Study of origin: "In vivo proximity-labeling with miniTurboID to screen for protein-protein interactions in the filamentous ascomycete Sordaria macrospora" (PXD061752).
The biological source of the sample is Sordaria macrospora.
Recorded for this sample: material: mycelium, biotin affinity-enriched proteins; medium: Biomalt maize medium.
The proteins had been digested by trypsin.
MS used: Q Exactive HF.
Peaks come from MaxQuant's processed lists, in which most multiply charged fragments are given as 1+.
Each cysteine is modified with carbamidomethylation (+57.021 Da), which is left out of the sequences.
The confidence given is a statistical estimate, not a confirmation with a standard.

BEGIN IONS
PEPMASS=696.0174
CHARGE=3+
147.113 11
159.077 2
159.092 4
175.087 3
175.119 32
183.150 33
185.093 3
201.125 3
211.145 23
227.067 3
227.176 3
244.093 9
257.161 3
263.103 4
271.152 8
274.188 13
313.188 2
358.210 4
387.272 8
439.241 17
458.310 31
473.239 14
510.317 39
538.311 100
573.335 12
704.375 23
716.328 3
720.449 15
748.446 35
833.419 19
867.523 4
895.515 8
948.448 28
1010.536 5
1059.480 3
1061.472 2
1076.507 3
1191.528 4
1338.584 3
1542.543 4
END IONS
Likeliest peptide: RNPAVPLFDQDEMDAIVR
Probability: 99%
Calculated monoisotopic mass: 2085.0313 Da | Precursor mass error: -0.5 ppm | Explained intensity: 92% | Backbone bonds with an ion: 14 of 17 | Neutral mass: 2085.030 Da | Residues the ladder does not order: R1-N2, P3-A4, P6-L7
Annotated peaks:
y1 175.119
PL-CO internal 183.150
PL internal 211.145
DQ internal 244.093
y2-NH3 257.161
FD internal 263.103
b2 271.152
y2 274.188
PLF internal 358.210
y3 387.272
b4 439.241
y4 458.310
PLFD internal 473.239
a5 510.317
b5 538.311
y5 573.335
y6 704.375
PLFDQD internal 716.328
a7 720.449
b7 748.446
y7 833.419
a8 867.523
b8 895.515
y8 948.448
b9 1010.536
y9-NH3 1059.480
y9 1076.507
y10 1191.528
y11 1338.584